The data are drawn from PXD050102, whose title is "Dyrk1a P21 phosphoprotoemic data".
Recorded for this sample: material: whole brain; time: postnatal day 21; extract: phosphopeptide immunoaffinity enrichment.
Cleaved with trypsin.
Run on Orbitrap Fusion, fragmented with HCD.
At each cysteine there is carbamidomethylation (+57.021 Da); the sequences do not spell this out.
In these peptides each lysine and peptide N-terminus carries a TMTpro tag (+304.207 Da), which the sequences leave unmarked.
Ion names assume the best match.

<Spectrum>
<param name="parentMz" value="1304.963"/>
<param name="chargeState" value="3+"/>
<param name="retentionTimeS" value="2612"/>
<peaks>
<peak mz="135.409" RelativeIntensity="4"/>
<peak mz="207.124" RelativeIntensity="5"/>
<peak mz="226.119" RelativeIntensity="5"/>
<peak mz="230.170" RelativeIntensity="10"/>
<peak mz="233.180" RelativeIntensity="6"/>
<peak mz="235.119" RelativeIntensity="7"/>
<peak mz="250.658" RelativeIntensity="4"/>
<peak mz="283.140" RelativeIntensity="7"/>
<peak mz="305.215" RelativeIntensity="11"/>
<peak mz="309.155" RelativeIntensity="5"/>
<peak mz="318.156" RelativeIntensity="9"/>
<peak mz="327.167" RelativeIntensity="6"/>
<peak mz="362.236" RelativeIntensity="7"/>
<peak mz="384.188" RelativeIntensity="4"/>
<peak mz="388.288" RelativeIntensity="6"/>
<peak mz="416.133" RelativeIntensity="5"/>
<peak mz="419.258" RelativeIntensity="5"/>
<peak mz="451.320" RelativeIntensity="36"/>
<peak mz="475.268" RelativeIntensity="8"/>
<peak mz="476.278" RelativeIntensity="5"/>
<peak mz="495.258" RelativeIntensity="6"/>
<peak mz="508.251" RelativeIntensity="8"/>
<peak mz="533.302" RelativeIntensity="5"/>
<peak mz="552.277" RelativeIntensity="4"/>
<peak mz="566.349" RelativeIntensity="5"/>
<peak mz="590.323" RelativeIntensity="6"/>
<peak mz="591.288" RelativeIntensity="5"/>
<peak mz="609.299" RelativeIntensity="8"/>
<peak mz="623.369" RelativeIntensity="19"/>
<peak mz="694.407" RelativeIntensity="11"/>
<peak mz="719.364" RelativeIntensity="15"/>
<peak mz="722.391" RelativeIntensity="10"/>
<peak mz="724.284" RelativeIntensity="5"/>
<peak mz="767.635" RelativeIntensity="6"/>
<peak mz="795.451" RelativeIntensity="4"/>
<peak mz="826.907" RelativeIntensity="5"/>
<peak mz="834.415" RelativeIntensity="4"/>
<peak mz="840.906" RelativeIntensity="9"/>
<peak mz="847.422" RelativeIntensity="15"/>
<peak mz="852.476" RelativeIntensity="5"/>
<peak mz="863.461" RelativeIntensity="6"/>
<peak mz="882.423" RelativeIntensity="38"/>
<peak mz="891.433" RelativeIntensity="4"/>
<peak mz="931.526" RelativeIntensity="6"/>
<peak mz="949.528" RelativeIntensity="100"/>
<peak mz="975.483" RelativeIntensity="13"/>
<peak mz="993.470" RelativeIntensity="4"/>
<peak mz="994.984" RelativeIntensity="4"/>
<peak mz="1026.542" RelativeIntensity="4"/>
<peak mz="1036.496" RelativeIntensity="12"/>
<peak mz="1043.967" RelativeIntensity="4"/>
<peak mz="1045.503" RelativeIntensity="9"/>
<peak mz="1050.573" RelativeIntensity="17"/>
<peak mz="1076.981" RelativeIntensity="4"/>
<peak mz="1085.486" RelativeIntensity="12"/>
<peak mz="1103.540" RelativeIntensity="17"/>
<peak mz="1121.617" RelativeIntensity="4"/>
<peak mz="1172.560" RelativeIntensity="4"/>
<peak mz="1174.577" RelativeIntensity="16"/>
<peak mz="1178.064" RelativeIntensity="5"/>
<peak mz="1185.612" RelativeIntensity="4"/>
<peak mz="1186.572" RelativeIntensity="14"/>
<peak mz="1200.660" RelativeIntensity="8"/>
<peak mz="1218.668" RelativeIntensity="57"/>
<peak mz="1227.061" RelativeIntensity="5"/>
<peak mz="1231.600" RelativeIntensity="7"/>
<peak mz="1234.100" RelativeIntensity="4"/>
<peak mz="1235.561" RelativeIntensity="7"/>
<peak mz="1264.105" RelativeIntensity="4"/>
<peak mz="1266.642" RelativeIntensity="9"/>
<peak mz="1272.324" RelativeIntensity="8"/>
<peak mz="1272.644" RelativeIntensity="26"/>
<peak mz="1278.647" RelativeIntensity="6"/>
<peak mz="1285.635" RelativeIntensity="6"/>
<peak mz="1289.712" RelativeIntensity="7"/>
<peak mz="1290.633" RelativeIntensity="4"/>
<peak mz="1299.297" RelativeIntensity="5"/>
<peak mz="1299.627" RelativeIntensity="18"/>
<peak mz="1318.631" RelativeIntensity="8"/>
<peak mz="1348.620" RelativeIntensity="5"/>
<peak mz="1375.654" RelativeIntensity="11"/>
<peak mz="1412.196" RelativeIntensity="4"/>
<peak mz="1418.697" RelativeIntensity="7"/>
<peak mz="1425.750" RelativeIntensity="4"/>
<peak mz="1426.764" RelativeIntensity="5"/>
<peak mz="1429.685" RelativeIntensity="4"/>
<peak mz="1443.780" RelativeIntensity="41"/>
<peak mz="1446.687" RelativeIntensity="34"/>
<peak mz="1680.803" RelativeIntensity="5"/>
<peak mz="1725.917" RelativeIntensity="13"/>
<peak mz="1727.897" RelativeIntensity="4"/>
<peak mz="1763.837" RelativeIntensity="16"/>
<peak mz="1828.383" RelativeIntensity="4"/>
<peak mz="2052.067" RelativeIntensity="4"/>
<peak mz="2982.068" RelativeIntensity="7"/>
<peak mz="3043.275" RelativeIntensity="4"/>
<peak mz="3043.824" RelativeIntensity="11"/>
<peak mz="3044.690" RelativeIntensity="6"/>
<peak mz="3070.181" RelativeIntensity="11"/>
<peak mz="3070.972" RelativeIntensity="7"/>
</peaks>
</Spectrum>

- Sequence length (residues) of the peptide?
  Number of residues: 36.

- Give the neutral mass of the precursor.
  3911.867 Da, calculated as (m/z − 1.00728) × 3.

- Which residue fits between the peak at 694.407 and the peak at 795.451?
  The gap comes to 101.044. The residue that fits is threonine (T), residue mass 101.048.

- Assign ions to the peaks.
  949.528 [y7]; 1218.668 [y10]; 1443.780 [y13]; 882.423 [b17-H3PO4++]; 451.320 [y1]; 1446.687 [b14]; 623.369 [y3]; 1299.627 [prec-NH3+++ iso1]; 1050.573 [y8]; 1103.540 [b9]; 1763.837 [b17-H3PO4]; 1174.577 [b10]; 719.364 [b6]; 847.422 [b7]; 1186.572 [b23-H3PO4++]; 975.483 [b8]; 1725.917 [y16]; 1085.486 [b20-H2O++]; 694.407 [y4]; 305.215 [tag ion]; 1375.654 [b13]; 722.391 [y13++]; 1045.503 [b20-H3PO4++]; 840.906 [b16++]; 508.251 [int(PGQPGA)]; 1318.631 [b12]; 609.299 [int(PQTPGQ)]; 475.268 [y7++]; 1200.660 [y10-H2O]; 1235.561 [b23++]; 235.119 [int(PH)]; 362.236 [b1]; 1418.697 [a14]; 1231.600 [b11]; 1289.712 [y11]; 283.140 [int(PGQ)]; 931.526 [y7-H2O]; 863.461 [y16++]; 495.258 [int(PGAPAT)]; 327.167 [int(PQT)]; 590.323 [b5]; 566.349 [y2]; 226.119 [int(PQ)]; 1680.803 [b16]; 207.124 [int(PH-CO)]; 309.155 [int(PQT-H2O)]; 1426.764 [y13-NH3]; 476.278 [b3]; 852.476 [y6]; 533.302 [b4]; 419.258 [b2]; 1299.297 [prec-NH3+++]; 416.133 [int(PHT[Phospho])]; 1043.967 [b19++]; 795.451 [y5]; 1290.633 [a12]; 1234.100 [y22++]; 1026.542 [y19++]; 1121.617 [y9]; 384.188 [int(QTPG)]; 994.984 [b19-H3PO4++]; 2052.067 [y19]

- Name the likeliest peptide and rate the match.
  GGGGGEQQQAGSGAPHT[Phospho]PQTPGQPGAPATPGTAGDK
Match confidence: very high